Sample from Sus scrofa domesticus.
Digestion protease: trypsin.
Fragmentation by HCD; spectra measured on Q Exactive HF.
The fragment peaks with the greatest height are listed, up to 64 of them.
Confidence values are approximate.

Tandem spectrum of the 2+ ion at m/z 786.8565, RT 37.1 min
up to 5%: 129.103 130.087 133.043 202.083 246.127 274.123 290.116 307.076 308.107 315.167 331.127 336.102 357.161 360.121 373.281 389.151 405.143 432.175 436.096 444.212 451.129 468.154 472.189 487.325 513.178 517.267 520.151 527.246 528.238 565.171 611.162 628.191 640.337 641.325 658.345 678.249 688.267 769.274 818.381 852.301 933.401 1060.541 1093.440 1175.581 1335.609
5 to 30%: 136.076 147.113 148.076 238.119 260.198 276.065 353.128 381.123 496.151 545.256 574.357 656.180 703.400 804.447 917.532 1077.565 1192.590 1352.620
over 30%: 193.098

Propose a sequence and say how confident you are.
(+57.02)-YC(+57.02)DC(+57.02)LTESNLIK
ID confidence: 0.85
Next best: none of these (0.15)

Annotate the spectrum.
m/z 129.10: y1-H2O+
m/z 130.09: y1-NH3+
m/z 133.04: imm C(cam)
m/z 136.08: imm Y
m/z 147.11: y1+
m/z 193.10: a1+
m/z 202.08: SN internal
m/z 246.13: C(+57.02)L-CO internal
m/z 260.20: y2+
m/z 274.12: C(+57.02)L internal
m/z 276.07: C(+57.02)D internal
m/z 315.17: SNL internal
m/z 331.13: ESN internal
m/z 353.13: a2+
m/z 373.28: y3+
m/z 381.12: b2+
m/z 389.15: DC(+57.02)L internal
m/z 432.18: TESN internal
m/z 436.10: C(+57.02)DC(+57.02) internal
m/z 444.21: ESNL internal
m/z 468.15: a3+
m/z 487.33: y4+
m/z 496.15: b3+
m/z 574.36: y5+
m/z 628.19: a4+
m/z 656.18: b4+
m/z 703.40: y6+
m/z 769.27: b5+
m/z 804.45: y7+
m/z 852.30: b6-H2O+
m/z 917.53: y8+
m/z 1060.54: y9-NH3+
m/z 1077.57: y9+
m/z 1192.59: y10+
m/z 1352.62: y11+

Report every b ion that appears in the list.
b2, b3, b4 and b5.